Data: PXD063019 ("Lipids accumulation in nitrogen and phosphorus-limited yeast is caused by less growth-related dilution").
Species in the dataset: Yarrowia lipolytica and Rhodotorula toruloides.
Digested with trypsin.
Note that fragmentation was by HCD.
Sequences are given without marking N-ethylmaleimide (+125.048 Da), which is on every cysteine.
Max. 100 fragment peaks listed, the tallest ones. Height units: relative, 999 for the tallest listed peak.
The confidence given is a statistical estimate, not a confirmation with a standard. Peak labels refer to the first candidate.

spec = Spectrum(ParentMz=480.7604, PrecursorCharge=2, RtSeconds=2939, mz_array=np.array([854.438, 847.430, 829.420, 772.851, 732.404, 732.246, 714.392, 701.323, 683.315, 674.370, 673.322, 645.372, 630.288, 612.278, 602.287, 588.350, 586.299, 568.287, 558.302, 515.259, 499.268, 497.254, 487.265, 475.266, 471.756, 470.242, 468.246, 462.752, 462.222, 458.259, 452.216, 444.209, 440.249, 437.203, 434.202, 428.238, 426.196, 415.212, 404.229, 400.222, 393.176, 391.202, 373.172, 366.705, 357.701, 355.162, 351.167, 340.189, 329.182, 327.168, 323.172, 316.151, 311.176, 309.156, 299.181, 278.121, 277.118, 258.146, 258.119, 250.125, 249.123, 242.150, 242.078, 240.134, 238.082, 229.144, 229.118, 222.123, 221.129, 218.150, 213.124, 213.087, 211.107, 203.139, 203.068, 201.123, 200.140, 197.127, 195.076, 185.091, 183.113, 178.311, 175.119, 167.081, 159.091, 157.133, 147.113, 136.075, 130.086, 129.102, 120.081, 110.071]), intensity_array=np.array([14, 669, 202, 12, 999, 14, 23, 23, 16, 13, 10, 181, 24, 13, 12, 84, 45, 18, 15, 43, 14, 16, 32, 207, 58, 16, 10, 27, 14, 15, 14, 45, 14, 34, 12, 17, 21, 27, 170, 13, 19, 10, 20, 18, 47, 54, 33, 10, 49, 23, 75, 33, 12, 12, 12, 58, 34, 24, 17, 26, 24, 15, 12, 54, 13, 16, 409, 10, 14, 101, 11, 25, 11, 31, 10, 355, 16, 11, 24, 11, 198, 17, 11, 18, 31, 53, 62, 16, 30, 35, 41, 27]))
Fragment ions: 147.113 y1 +K; 218.150 y2 +A; 404.229 y3 +W; 475.266 y4 +A; 588.350 y5 +L; 645.372 y6 +G; 732.404 y7 +S; 366.705 y7²⁺; 847.430 y8 +D; 229.118 b2 +LD; 316.151 b3 +S; 373.172 b4 +G; 129.102 y1-H2O; 130.086 y1-NH3; 200.140 y2-H2O; 714.392 y7-H2O; 357.701 y7-H2O²⁺; 829.420 y8-H2O; 415.212 y8-H2O²⁺; 211.107 b2-H2O; 355.162 b4-H2O; 468.246 b5-H2O; 201.123 a2; 471.756 p-H2O²⁺; 203.068 internal-DS; 240.134 internal-SGL-H2O; 242.150 internal-GLA; 258.146 internal-SGL; 329.182 internal-SGLA; 159.091 W immonium
Sequence: LDSGLAWAK
Match confidence: 99%
Mods: none; Mass error: -1.4 ppm; Cleavages seen: 8 of 8; Measured neutral mass: 959.506 Da; Order not fixed by the main ion series: none